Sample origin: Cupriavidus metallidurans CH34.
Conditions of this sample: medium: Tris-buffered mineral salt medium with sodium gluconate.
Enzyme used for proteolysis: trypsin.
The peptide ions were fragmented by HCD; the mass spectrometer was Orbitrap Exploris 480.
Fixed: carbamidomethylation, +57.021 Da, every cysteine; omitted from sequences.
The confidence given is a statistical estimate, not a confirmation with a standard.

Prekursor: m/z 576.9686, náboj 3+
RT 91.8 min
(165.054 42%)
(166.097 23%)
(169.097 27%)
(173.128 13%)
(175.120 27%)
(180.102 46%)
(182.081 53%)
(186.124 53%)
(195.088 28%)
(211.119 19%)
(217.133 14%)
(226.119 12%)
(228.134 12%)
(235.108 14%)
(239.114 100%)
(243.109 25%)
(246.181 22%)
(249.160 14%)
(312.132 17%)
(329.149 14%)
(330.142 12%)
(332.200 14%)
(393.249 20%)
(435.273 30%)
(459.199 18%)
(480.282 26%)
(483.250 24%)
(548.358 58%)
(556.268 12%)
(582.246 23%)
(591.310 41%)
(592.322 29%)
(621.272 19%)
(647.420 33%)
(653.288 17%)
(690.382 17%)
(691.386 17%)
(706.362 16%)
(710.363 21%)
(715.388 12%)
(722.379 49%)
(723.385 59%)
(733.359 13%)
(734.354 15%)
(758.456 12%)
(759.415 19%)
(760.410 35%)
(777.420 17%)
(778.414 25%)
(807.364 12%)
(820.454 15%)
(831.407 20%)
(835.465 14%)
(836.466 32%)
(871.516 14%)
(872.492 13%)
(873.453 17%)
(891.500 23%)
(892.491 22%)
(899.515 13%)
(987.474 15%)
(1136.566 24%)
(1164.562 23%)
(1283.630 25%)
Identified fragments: {"y(4)+": 548.36, "y(5)+": 647.42, "y(3)+": 435.27, "y(1)+": 175.12, "b(5)+": 582.25, "b(6)+": 653.29, "b(8)-H2O+": 807.36, "y(6)-NH3+": 758.46}
Matches:
* TDEHVATAEQVLFLR	90%
Elemental formula: C76H121N21O25 | Monoisotopic mass: 1727.8842 Da | Intensity explained: 14% | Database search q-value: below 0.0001 | Protein match: Acyl dehydratase (MaoC-like domain) (Rmet_5520, Q1LBU7) | Organism: Cupriavidus metallidurans | Measured neutral mass: 1727.884 Da | Stretches of unproven order: T1-V5, T7-Q10, F13-L14